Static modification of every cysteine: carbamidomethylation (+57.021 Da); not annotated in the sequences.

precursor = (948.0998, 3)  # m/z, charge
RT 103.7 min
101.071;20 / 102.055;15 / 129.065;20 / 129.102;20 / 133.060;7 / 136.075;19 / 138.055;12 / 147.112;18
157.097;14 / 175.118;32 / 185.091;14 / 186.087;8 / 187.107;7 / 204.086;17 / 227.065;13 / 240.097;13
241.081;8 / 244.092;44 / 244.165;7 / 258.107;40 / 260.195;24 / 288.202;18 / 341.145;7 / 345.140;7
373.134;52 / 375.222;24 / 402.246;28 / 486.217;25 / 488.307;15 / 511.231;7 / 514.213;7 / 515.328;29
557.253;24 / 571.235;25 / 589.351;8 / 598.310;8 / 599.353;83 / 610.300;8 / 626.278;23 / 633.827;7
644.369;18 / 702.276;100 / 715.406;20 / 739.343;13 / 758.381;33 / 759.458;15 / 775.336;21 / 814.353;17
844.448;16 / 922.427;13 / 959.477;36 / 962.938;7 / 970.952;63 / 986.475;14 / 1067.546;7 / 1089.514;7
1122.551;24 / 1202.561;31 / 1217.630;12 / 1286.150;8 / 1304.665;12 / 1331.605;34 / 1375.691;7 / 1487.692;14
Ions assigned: {"y1+": 175.118, "y2+": 288.202, "y3+": 402.246, "y4+": 515.328, "y5+": 644.369, "y6+": 715.406, "y7+": 844.448, "y8+": 959.477, "y10+": 1202.561, "y11+": 1331.605, "y13+": 1487.692, "y17++": 922.427, "y18++": 970.952, "b2+": 244.092, "b3+": 373.134, "b4+": 486.217, "b5+": 557.253, "b7+": 814.353, "b2-NH3+": 227.065, "a3+": 345.140, "internal-AG": 129.065, "internal-GV-CO": 129.102, "internal-GV": 157.097, "internal-SP": 185.091, "internal-QE-H2O": 240.097, "internal-QE": 258.107, "internal-PPGMAG": 511.231, "imm Q": 101.071, "imm E": 102.055}
Best hit: DQELAQESPPGMAGVENEDEAELNLR via the M+1 peak
Assignment confidence: fairly high, 90%
Could also be: n/a
Modifications: none
Elemental formula: C116H185N33O48S
Theoretical neutral mass: 2840.2770 Da
Protein match: Nestin (NES, P48681)
Stretches of unproven order: D1-Q2, Q6-E7, P10-A13, G14-V15, N17-E18

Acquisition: Sample species: Homo sapiens. Sample details: method: strong cation exchange fractionation; extract: strong cation exchange peptide fraction; fraction: SCX fraction 2. Cleavage enzyme: trypsin. Fragmentation mode: HCD.